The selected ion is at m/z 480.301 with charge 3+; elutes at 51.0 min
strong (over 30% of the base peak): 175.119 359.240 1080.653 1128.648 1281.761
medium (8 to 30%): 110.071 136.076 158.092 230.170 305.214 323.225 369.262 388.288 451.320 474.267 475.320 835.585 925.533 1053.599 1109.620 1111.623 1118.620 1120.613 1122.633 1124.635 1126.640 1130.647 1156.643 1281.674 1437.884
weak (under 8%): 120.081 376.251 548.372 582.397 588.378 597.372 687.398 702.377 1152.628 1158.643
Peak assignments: 175.119 is y1 +R, 359.240 is y3 +LA, 474.267 is y4 +D, 702.377 is y6 +VE, 369.262 is b1++ +[TMTpro]-K[TMTpro], 1080.653 is b4 +VED, 597.372 is b5++ +L, 158.092 is y1-NH3, 305.214 is intact tag
Best match: [TMTpro]-K[TMTpro]VEDLAR, confident, 99%
Chemical formula: C51[13C]14H113N13[15N]4O18 | Bonds covered: 5 of 6 | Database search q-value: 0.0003 | Protein match: ATP-dependent RNA helicase DDX18 (Ddx18, Q8K363) | Residues: 360-366 | Taxon: Mus musculus | Residues whose order the peaks leave open: V2-E3

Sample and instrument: Source organism: Mus musculus. Experimental condition: material: chondrocytes; extract: total protein (unenriched); fraction: 06. Proteolysis was carried out with trypsin. Instrument used: Orbitrap Fusion Lumos.